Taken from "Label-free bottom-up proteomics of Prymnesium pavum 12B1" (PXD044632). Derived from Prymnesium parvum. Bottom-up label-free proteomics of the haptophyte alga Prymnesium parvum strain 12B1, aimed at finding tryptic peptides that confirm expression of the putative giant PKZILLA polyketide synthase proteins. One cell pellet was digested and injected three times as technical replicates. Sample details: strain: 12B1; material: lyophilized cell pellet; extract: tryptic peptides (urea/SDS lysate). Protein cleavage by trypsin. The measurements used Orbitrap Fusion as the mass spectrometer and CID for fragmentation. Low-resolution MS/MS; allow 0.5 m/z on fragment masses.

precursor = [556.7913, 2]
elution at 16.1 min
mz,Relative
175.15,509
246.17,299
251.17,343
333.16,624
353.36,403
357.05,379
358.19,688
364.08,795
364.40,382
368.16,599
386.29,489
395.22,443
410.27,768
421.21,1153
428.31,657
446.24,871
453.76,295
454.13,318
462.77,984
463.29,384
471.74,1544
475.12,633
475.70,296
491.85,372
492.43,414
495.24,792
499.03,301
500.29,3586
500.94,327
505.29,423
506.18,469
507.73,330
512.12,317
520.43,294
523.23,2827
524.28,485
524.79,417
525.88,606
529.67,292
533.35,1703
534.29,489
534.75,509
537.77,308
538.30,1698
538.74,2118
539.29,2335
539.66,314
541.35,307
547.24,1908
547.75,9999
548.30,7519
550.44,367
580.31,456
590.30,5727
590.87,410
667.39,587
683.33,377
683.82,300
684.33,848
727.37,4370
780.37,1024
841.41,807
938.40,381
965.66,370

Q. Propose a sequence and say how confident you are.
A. IGTNHGSLSAR
Certainty: confident, 99%

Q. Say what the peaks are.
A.
  175.15 y1
  246.17 y2
  333.16 y3
  358.19 a4
  368.16 b4-H2O
  386.29 b4
  421.21 y8++
  428.31 y4-H2O
  446.24 y4
  462.77 y9-H2O++
  471.74 y9++
  495.24 a5
  500.29 y10++
  505.29 b5-H2O
  506.18 b5-NH3
  523.23 b5
  524.28 b5 isotope
  533.35 y5
  534.29 y5 isotope
  547.75 parent-H2O++
  580.31 b6
  590.30 y6
  667.39 b7
  727.37 y7
  780.37 b8
  841.41 y8
  938.40 b10

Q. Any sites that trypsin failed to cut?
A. Missed cleavages: none.

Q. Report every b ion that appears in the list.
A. b4, b5, b6, b7, b8 and b10.